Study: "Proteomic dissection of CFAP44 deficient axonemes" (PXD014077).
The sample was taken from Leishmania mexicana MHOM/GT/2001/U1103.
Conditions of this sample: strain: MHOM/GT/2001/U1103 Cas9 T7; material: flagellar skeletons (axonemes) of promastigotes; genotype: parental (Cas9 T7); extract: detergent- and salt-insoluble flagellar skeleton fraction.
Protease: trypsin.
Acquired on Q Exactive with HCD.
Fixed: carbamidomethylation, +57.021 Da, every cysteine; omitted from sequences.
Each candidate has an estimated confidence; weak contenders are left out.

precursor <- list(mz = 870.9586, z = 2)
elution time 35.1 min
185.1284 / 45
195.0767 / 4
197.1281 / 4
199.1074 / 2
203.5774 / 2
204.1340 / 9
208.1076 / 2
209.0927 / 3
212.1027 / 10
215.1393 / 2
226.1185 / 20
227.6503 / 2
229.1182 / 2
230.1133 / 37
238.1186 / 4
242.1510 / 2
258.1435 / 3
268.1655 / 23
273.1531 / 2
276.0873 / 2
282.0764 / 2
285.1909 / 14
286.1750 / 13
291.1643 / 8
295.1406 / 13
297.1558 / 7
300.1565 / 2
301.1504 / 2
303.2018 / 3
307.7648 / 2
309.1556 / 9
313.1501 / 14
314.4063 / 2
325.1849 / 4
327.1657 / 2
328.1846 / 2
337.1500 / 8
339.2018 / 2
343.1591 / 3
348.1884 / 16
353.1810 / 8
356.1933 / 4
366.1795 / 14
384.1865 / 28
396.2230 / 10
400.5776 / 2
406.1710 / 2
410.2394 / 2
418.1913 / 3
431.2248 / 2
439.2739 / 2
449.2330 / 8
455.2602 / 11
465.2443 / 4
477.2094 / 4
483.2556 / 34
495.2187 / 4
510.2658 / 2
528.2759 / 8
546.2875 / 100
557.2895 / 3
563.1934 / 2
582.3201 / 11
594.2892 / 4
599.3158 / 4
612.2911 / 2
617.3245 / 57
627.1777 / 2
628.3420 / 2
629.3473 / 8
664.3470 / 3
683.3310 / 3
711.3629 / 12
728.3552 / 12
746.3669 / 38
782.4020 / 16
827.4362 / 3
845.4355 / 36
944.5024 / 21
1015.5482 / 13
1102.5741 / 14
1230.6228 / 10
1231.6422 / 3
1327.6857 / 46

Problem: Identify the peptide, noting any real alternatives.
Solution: ALTQPGASAVVEAPTGSGK, very strong

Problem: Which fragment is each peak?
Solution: y2 204.13, y3 291.16, y4 348.19, y5 449.23, y6 546.29, y7 617.32, y8 746.37, y9 845.44, y10 944.50, y11 1015.55, y12 1102.57, y14 1230.62, y15 1327.69, y15^2+ 664.35, b2 185.13, b3 286.18, y3-H2O 273.15, y5-H2O 431.22, y6-H2O 528.28, y7-H2O 599.32, y8-H2O 728.36, b3-H2O 268.17, b4-H2O 396.22, int. LT-H2O 197.13, int. PT 199.11, int. TQ-H2O 212.10, int. LT 215.14, int. QP 226.12, int. VE 229.12, int. TQ 230.11, int. SAV 258.14, int. VEA 300.16, int. TQP-H2O 309.16, int. PGAS 313.15, int. TQP 327.17, int. VVE 328.18, int. PTGS 343.16, int. TQPG 384.19, int. PGASAV 483.26

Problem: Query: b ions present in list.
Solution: b2 and b3.

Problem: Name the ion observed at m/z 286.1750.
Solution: At m/z 286.1750 the ion is b3, which denotes the first 3 residues (ALT), charge 1+.

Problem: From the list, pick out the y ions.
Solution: y2, y3, y4, y5, y6, y7, y8, y9, y10, y11, y12, y14 and y15.